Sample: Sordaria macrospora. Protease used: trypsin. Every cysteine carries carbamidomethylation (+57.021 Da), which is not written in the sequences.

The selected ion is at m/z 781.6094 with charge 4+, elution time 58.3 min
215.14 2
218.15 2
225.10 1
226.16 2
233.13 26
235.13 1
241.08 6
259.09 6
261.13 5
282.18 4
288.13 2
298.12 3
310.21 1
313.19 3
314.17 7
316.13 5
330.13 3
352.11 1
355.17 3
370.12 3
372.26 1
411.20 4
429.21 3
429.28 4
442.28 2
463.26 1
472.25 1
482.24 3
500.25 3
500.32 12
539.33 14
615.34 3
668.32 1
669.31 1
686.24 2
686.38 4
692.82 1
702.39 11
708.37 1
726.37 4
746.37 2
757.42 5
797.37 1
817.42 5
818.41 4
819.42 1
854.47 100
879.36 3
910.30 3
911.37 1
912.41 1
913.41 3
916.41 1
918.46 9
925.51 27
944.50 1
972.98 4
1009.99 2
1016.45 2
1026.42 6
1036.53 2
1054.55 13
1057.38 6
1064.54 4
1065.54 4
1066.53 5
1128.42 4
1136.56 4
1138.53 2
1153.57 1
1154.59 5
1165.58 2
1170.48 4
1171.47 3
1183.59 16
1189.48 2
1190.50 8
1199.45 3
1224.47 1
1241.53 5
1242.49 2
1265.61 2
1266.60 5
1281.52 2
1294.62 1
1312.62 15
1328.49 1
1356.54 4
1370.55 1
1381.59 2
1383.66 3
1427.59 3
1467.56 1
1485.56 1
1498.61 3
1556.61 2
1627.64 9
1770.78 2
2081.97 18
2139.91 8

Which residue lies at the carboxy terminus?
That is lysine (K).

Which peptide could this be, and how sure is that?
AIEWLFSHPDDDGADAAEEEAPAADAGPKK (99%)

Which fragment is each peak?
372.26 is y3, 429.28 is y4, 500.32 is y5, 615.34 is y6, 686.38 is y7, 757.42 is y8, 854.47 is y9, 925.51 is y10, 463.26 is y10 2+, 1054.55 is y11, 1183.59 is y12, 1312.62 is y13, 1383.66 is y14, 2139.91 is y22, 314.17 is b3, 500.25 is b4, 1036.53 is y11-H2O, 1165.58 is y12-H2O, 1294.62 is y13-H2O, 482.24 is b4-H2O, 1026.42 is b19-H2O 2+, 472.25 is a4, 225.10 is internal-SH, 226.16 is internal-PK, 241.08 is internal-EE-H2O, 259.09 is internal-EE, 288.13 is internal-EW-CO, 298.12 is internal-EW-H2O, 316.13 is internal-EW, 330.13 is internal-AEE, 411.20 is internal-IEW-H2O, 429.21 is internal-IEW
Likely interfering peptide: M[Oxidation]IPSKPM[Oxidation]CVEAFTDYPPLGR (3+, m/z 781.04): 261.13 is b2, 442.28 is y4, 539.33 is y5, 702.39 is y6, 817.42 is y7, 918.46 is y8, 1265.61 is y11